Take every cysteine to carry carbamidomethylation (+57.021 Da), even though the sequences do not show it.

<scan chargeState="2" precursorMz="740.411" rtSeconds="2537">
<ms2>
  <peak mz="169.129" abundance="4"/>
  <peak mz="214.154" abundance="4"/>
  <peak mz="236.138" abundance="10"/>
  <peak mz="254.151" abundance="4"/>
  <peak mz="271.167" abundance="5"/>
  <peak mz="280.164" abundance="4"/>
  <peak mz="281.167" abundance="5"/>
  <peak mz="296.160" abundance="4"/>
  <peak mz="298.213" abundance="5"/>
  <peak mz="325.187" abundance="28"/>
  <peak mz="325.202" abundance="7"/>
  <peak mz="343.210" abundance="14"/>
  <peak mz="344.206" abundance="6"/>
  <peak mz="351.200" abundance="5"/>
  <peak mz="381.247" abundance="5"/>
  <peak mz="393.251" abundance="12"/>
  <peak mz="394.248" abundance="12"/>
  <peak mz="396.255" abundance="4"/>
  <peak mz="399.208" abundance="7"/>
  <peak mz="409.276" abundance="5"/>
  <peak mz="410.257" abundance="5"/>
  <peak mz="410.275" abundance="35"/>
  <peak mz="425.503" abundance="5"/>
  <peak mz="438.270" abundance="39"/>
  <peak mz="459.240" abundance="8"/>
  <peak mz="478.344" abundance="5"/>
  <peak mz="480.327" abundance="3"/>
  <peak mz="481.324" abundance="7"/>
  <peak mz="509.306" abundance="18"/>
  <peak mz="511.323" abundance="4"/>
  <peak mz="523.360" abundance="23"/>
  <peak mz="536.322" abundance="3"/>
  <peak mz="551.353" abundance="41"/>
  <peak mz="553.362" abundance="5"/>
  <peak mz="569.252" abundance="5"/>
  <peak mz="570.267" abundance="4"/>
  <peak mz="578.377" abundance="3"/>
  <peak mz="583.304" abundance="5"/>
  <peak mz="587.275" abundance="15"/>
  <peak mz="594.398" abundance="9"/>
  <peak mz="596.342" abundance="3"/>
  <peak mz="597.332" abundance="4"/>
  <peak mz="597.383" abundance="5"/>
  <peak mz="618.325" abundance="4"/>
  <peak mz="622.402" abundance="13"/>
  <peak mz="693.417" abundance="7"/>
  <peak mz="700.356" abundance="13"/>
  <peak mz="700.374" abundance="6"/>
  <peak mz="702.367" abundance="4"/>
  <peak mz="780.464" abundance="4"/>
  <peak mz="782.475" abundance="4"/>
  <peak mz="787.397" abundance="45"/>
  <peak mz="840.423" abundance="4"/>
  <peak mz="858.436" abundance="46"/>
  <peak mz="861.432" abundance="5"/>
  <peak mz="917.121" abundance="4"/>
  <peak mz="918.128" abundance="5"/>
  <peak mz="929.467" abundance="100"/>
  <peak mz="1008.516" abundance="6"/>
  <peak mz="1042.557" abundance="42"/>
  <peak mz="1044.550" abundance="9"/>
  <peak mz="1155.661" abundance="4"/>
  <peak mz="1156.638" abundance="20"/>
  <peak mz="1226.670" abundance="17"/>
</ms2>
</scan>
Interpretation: GPVALLAASIEDAPR - confident
PTMs: none
Theoretical neutral mass: 1478.8093 Da
Matched intensity: 68%
Cleavages seen: 9 of 14
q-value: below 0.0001
Protein match: beta-N-acetylhexosaminidase (CCNA_00456, A0A0H3C3S4)
Organism: Caulobacter vibrioides
Residues the ladder does not order: G1-V3, E11-D12, A13-R15
Fragment ions: {"343.210": "y3+", "587.275": "y5+", "700.356": "y6+", "787.397": "y7+", "858.436": "y8+", "929.467": "y9+", "1042.557": "y10+", "1226.670": "y12+", "254.151": "b3+", "325.187": "b4+", "438.270": "b5+", "551.353": "b6+", "622.402": "b7+", "693.417": "b8+", "780.464": "b9+", "840.423": "y8-H2O+", "236.138": "b3-H2O+", "410.275": "a5+", "523.360": "a6+", "594.398": "a7+", "298.213": "internal-ALL", "381.247": "internal-PVAL"}

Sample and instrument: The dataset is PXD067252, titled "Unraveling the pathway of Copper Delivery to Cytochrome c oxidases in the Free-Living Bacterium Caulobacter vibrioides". Derived from Caulobacter vibrioides NA1000. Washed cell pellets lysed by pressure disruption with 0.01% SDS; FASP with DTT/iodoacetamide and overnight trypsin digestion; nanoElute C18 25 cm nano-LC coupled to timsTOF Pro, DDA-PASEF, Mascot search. Conditions of this sample: strain: NA1000; material: whole cells. Cleavage enzyme: trypsin. The experiment used timsTOF Pro as its mass spectrometer.